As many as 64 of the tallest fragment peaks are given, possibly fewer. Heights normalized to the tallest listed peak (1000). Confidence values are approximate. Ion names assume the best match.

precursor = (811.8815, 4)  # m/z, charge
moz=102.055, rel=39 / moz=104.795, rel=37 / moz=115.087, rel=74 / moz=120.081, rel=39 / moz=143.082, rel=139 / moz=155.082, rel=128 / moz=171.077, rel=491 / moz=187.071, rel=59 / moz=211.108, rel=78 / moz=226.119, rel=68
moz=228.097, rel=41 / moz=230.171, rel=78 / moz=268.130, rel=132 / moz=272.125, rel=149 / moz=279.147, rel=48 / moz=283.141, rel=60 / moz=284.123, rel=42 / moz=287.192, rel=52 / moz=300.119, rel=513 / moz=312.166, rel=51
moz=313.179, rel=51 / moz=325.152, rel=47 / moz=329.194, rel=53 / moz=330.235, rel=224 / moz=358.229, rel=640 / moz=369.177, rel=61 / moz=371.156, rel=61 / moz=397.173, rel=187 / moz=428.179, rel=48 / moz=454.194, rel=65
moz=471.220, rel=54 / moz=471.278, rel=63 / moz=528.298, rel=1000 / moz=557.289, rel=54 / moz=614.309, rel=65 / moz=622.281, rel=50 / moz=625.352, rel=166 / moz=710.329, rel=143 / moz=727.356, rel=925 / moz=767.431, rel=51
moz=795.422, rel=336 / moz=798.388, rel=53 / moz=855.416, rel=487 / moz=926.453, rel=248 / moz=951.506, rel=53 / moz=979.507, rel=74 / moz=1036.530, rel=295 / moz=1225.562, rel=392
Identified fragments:
ion	m/z
imm E	102.055
imm F	120.081
internal-P(ox)G-CO	143.082
internal-GP	155.082
internal-P(ox)G	171.077
internal-GE	187.071
internal-PP(ox)	211.108
internal-PQ	226.119
tag ion	230.171
internal-P(ox)GP	268.130
y5 2+	279.147
internal-GPQ	283.141
b1	287.192
internal-P(ox)GE	300.119
y3-NH3	312.166
internal-GPP(ox)G	325.152
y3	329.194
a2	330.235
b2	358.229
internal-TGPP(ox)	369.177
internal-P(ox)GEA	371.156
internal-PP(ox)GE	397.173
internal-P(ox)GEAG	428.179
b3	471.278
b4	528.298
y5	557.289
y6	614.309
b5	625.352
y7-NH3	710.329
y7	727.356
a7	767.431
b7	795.422
y8	798.388
y9	855.416
y10	926.453
a9	951.506
b9	979.507
b10	1036.530
y13	1225.562
Proposed sequence: (tmt)-GAP(ox)GPP(ox)GPSGPQGFTGPP(ox)GEP(ox)GEAGAP(ox)GPMGPR, likely, 65%

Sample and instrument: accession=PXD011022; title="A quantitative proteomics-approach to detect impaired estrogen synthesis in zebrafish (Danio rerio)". The sample analysed here came from Danio rerio. Digest: trypsin. MS/MS acquired on Q Exactive.